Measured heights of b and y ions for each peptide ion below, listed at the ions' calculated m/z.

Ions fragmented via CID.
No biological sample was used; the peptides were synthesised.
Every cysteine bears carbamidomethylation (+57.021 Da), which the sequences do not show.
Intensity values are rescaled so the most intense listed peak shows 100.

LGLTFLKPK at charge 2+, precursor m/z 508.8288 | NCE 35
147.11: I = 2 <y1>, 171.11: I = 10 <b2>, 243.18: I = 18 <y4^2>, 244.17: I = 24 <y2>, 284.20: I = 8 <b3>, 367.23: I = 17 <y6^2>, 372.26: I = 100 <y3>, 385.24: I = 10 <b4>, 387.25: I = 37 <b7^2>, 423.78: I = 55 <y7^2>,
435.78: I = 4 <b8^2>, 452.29: I = 70 <y8^2>, 485.34: I = 35 <y4>, 532.31: I = 10 <b5>, 632.41: I = 67 <y5>, 645.40: I = 14 <b6>, 733.46: I = 85 <y6>, 773.49: I = 55 <b7>, 846.54: I = 23 <y7>, 870.54: I = 4 <b8>,
903.57: I = 15 <y8>

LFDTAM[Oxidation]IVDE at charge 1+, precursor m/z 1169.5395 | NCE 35
475.24: I = 4 <y4>, 477.23: I = 2 <b4>, 548.27: I = 5 <b5>, 622.28: I = 11 <y5>, 693.31: I = 7 <y6>, 695.31: I = 17 <b6>, 794.36: I = 18 <y7>, 808.39: I = 73 <b7>, 907.46: I = 100 <b8>, 909.39: I = 7 <y8>,
1022.49: I = 77 <b9>

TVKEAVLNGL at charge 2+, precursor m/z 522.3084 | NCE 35
189.12: I = 13 <y2>, 201.12: I = 22 <b2>, 303.17: I = 31 <y3>, 329.22: I = 8 <b3>, 371.23: I = 3 <b7^2>, 416.25: I = 45 <y4>, 422.25: I = 2 <y8^2>, 428.25: I = 23 <b8^2>, 456.76: I = 42 <b9^2>, 458.26: I = 7 <b4>,
471.78: I = 1 <y9^2>, 515.32: I = 17 <y5>, 529.30: I = 18 <b5>, 586.36: I = 3 <y6>, 628.37: I = 100 <b6>, 715.40: I = 13 <y7>, 741.45: I = 62 <b7>, 843.49: I = 69 <y8>, 855.49: I = 36 <b8>, 912.51: I = 9 <b9>

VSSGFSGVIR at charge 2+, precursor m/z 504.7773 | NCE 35
175.12: I = 7 <y1>, 187.11: I = 20 <b2>, 274.14: I = 7 <b3>, 288.20: I = 15 <y2>, 331.16: I = 5 <b4>, 339.70: I = 5 <y6^2>, 387.27: I = 5 <y3>, 411.73: I = 29 <y8^2>, 444.29: I = 27 <y4>, 455.24: I = 9 <y9^2>,
478.23: I = 20 <b5>, 531.32: I = 55 <y5>, 565.26: I = 5 <b6>, 622.28: I = 5 <b7>, 678.39: I = 18 <y6>, 721.35: I = 5 <b8>, 735.41: I = 24 <y7>, 822.45: I = 100 <y8>, 834.44: I = 5 <b9>, 909.48: I = 16 <y9>

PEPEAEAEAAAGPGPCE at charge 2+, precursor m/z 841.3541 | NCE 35
405.14: I = 3 <y3>, 462.17: I = 1 <y4>, 524.24: I = 2 <b5>, 559.22: I = 23 <y5>, 616.24: I = 92 <y6>, 653.28: I = 6 <b6>, 687.28: I = 34 <y7>, 724.31: I = 6 <b7>, 758.31: I = 26 <y8>, 829.35: I = 6 <y9>,
853.36: I = 8 <b8>, 924.39: I = 20 <b9>, 958.39: I = 6 <y10>, 995.43: I = 37 <b10>, 1029.43: I = 6 <y11>, 1066.47: I = 100 <b11>, 1123.49: I = 22 <b12>, 1158.47: I = 2 <y12>, 1229.51: I = 2 <y13>, 1277.56: I = 2 <b14>

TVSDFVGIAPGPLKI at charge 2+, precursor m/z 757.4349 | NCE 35
260.20: I = 3 <y2>, 403.18: I = 1 <b4>, 470.33: I = 3 <y4>, 527.36: I = 2 <y5>, 550.25: I = 3 <b5>, 613.86: I = 1 <y12^2>, 624.41: I = 100 <y6>, 649.32: I = 13 <b6>, 657.38: I = 11 <y13^2>, 691.89: I = 5 <b14^2>,
695.45: I = 64 <y7>, 706.34: I = 3 <b7>, 808.53: I = 9 <y8>, 819.42: I = 27 <b8>, 865.55: I = 52 <y9>, 890.46: I = 34 <b9>, 964.62: I = 14 <y10>, 1044.54: I = 2 <b11>, 1111.69: I = 4 <y11>, 1226.71: I = 2 <y12>,
1254.67: I = 9 <b13>, 1313.75: I = 11 <y13>

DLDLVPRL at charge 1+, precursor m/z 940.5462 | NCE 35
344.15: I = 4 <b3>, 385.26: I = 8 <y3>, 457.23: I = 3 <b4>, 484.32: I = 19 <y4>, 597.41: I = 100 <y5>, 712.44: I = 11 <y6>, 809.45: I = 10 <b7>, 825.52: I = 63 <y7>

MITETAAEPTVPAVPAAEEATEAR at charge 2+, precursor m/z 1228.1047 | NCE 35
647.31: I = 1 <b6>, 718.34: I = 3 <b7>, 805.37: I = 1 <y7>, 847.39: I = 15 <b8>, 944.44: I = 1 <b9>, 1044.50: I = 35 <y10>, 1045.49: I = 18 <b10>, 1055.52: I = 1 <y21^2>, 1143.56: I = 3 <y11>, 1144.56: I = 24 <b11>,
1311.65: I = 100 <y13>, 1312.65: I = 68 <b13>, 1410.72: I = 4 <y14>, 1411.71: I = 9 <b14>, 1608.82: I = 65 <y16>, 1737.87: I = 6 <y17>, 1808.90: I = 3 <y18>

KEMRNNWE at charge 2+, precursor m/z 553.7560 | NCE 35
258.14: I = 3 <b2>, 273.15: I = 1 <b4^2>, 334.14: I = 6 <y2>, 387.19: I = 2 <b6^2>, 389.19: I = 2 <b3>, 425.19: I = 2 <y6^2>, 448.18: I = 3 <y3>, 480.23: I = 30 <b7^2>, 489.71: I = 10 <y7^2>, 545.29: I = 100 <b4>,
562.23: I = 1 <y4>, 659.33: I = 6 <b5>, 718.33: I = 6 <y5>, 773.37: I = 11 <b6>, 849.37: I = 24 <y6>, 959.45: I = 3 <b7>, 978.41: I = 35 <y7>

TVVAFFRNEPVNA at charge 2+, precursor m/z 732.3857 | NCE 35
371.23: I = 5 <b4>, 400.22: I = 52 <y4>, 518.30: I = 4 <b5>, 529.26: I = 2 <y5>, 547.27: I = 1 <y9^2>, 581.31: I = 8 <b10^2>, 630.84: I = 10 <b11^2>, 643.30: I = 5 <y6>, 665.37: I = 12 <b6>, 687.86: I = 40 <b12^2>,
799.41: I = 12 <y7>, 821.47: I = 8 <b7>, 935.51: I = 5 <b8>, 946.47: I = 19 <y8>, 1064.55: I = 100 <b9>, 1093.54: I = 19 <y9>, 1260.67: I = 23 <b11>